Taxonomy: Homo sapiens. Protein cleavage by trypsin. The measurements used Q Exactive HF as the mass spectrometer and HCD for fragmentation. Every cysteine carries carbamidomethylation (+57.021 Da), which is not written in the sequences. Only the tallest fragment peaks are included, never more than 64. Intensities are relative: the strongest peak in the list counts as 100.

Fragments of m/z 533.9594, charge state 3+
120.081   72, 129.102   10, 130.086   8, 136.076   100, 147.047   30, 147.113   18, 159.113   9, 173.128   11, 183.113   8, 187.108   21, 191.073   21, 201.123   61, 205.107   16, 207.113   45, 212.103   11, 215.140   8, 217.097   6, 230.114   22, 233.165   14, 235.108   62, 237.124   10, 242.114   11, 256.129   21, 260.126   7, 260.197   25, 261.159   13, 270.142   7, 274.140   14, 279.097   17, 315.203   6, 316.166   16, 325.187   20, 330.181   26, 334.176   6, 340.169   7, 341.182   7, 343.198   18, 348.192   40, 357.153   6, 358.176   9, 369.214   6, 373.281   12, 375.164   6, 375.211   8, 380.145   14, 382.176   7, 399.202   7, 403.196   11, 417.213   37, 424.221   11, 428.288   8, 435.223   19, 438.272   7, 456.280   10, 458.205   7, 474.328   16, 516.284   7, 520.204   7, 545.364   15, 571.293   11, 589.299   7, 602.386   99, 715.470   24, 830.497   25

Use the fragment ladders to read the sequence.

Precursor record: m/z 533.9594 | charge 3+ | neutral mass 1598.856 Da.

y-ion series, C-terminus onward, starting at 19.018 (water plus a proton):
y1 147.113: +128.095 = K
y2 260.197: +113.084 = L/I
y3 373.281: +113.084 = L/I
y4 474.328: +101.047 = T
y5 545.364: +71.036 = A
y6 602.386: +57.022 = G
y7 715.470: +113.084 = L/I
y8 830.497: +115.027 = D
Gap between the last y ion and the whole peptide (MH+): 769.37 = an unread stretch

The b-ion series, read from the N-terminus, with a start of 1.007 (one proton):
b2 235.108: +234.101 = maybe A + Y, or F + S, or H + P; order not shown
b3 348.192: +113.084 = L/I
b4 435.223: +87.031 = S

From b 435.223, y 830.497 and the neutral mass: 335.15 = an unread stretch

These singly charged ions give only part of the sequence: (234.101 Da)LS(335.15 Da)DLGATLLK. I and L are not distinguished.

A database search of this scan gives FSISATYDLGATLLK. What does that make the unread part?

234.101 Da is FS, whose residues add up to 234.100.
335.15 Da is ATY, whose residues add up to 335.148.
The whole peptide comes to 1598.856 Da, against 1598.856 measured.

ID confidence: almost certain, 99%
Fragment matches: F immonium = 120.081; y1-H2O = 129.102; y1-NH3 = 130.086; Y immonium = 136.076; y1 = 147.113; int SI-CO = 173.128; int SI-H2O = 183.113; int SI = 201.123; a2 = 207.113; int GAT-H2O = 212.103; int TL = 215.140; b2-H2O = 217.097; int GAT = 230.114; b2 = 235.108; int SAT-H2O = 242.114; int SAT = 260.126; y2 = 260.197; int YD = 279.097; b3-H2O = 330.181; int LGAT = 343.198; b3 = 348.192; y3 = 373.281; int TYD = 380.145; b4-H2O = 417.213; b4 = 435.223; y4 = 474.328; y5 = 545.364; b6-H2O = 589.299; y6 = 602.386; y7 = 715.470; y8 = 830.497